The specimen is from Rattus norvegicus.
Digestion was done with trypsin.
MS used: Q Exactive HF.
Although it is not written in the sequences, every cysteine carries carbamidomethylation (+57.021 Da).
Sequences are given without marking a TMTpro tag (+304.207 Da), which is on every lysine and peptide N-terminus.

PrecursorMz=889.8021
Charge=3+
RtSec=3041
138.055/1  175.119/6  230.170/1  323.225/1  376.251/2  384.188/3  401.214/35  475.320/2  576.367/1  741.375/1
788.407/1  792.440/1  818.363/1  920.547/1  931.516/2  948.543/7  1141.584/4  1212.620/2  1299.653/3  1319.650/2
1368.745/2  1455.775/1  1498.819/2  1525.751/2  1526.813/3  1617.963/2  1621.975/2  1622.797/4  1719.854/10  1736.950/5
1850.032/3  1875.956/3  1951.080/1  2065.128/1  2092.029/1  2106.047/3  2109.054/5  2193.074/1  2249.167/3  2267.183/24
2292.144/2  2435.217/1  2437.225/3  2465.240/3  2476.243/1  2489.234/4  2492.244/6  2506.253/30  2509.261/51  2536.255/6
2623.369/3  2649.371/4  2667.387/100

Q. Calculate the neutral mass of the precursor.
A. The expression (m/z − 1.00728) × 3 evaluates to 2666.384 Da.

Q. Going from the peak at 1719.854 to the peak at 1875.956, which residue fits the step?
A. The distance between the peaks is 156.102, which fits the residue mass of arginine (R), 156.101.

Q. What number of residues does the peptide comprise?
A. The peptide is 22 residues long.

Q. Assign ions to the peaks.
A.
| m/z | ion |
|---|---|
| 175.119 | y1 +R |
| 401.214 | y3 +PE |
| 818.363 | y7 |
| 1141.584 | y10 +PLL |
| 1212.620 | y11 +A |
| 1299.653 | y12 +S |
| 1525.751 | y14 +PE |
| 1622.797 | y15 +P |
| 1719.854 | y16 +P |
| 1875.956 | y17 +R |
| 2092.029 | y19 +SE |
| 2193.074 | y20 +T |
| 2292.144 | y21 +V |
| 376.251 | b1 +A |
| 475.320 | b2 +V |
| 576.367 | b3 +T |
| 792.440 | b5 +SE |
| 948.543 | b6 +R |
| 1368.745 | b10 |
| 1455.775 | b11 +S |
| 1526.813 | b12 +A |
| 1736.950 | b14 +PL |
| 1850.032 | b15 +L |
| 1951.080 | b16 +T |
| 2065.128 | b17 +N |
| 2267.183 | b19 +SD |
| 384.188 | y3-NH3 |
| 931.516 | b6-NH3 |
| 2249.167 | b19-H2O |
| 2476.243 | b21-NH3 |
| 920.547 | a6 |
| 1498.819 | a12 |
| 2667.387 | precursor |

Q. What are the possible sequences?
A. AVTSERPPPESAPLLTNSDPER, 0.99

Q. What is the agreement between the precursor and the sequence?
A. The m/z calculates to 889.8018, so the error is +0.3 ppm.

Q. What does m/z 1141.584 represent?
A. It is y10 at m/z 1141.584: the last 10 residues (PLLTNSDPER), charge 1+.

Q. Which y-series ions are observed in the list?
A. y1, y3, y7, y10, y11, y12, y14, y15, y16, y17, y19, y20 and y21.

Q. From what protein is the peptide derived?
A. Junction mediating and regulatory protein, p53 cofactor (Jmy, M0R8J3), residues 761 to 782.